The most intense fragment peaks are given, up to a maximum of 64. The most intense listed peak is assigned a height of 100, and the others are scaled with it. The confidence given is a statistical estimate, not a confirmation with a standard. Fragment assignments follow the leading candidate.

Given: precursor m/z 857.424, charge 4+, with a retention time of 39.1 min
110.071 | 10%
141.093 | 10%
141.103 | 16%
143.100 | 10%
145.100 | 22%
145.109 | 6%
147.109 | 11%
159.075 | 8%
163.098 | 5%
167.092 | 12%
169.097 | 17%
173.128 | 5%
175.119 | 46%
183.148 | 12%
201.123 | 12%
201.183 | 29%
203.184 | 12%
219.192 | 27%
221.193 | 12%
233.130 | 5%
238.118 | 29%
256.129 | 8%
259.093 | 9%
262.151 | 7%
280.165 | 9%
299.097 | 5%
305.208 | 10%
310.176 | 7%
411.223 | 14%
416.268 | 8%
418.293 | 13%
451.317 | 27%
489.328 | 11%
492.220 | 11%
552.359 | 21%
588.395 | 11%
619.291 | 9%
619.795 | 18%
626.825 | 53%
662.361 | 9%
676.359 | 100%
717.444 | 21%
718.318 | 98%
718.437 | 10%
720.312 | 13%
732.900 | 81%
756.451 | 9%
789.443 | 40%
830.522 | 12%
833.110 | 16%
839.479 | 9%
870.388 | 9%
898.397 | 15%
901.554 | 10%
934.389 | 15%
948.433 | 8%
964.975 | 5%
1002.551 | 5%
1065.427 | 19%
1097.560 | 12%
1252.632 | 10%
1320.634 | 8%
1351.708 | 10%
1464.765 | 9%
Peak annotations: 175.119 -> y1; 492.220 -> y4; 718.318 -> y6; 934.389 -> y8; 1065.427 -> y9; 489.328 -> b2; 1252.632 -> b8; 626.825 -> b8^2; 1351.708 -> b9; 676.359 -> b9^2; 732.900 -> b10^2; 789.443 -> b11^2; 141.103 -> int. PA-28; 159.075 -> int. AS; 169.097 -> int. PA; 173.128 -> int. SI-28; 201.123 -> int. SI; 238.118 -> int. PAS-18; 256.129 -> int. PAS; 259.093 -> int. EE
Sequences that fit:
1. [iTRAQ8plex]-ALREEGYEVILVN[Deamidated]SNPASIMTDPEMADR selected as M+1: 40%
2. [iTRAQ8plex]-ALREEGYEVILVNSN[Deamidated]PASIMTDPEMADR selected as M+1: 35%
3. [iTRAQ8plex]-ALREEGYEVILVNSNPASIMTDPEMADR selected as M+2: 15%
The extra dalton could be deamidation or an isotope peak.
From protein: Carbamoyl phosphate synthase large chain (pyrA, B0JWX7)
Residues: 36-63
Protein's organism: Microcystis aeruginosa
Neutral mass: 3425.667 Da (M+1 peak)

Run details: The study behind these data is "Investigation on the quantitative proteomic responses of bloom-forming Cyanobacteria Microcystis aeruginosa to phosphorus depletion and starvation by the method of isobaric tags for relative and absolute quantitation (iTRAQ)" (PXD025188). The sample originates from Microcystis aeruginosa. Sample conditions: strain: FACHB-905; material: cells; medium: BG-11 with varied phosphorus; time: 7 days; mixed conditions: phosphorus 5.4 mg/L (2 replicates), 0.054 mg/L (3 replicates), 0 mg/L (3 replicates); fraction: SCX fraction 8. Enzyme used for proteolysis: trypsin. How were the spectra acquired? On Q Exactive HF, using HCD.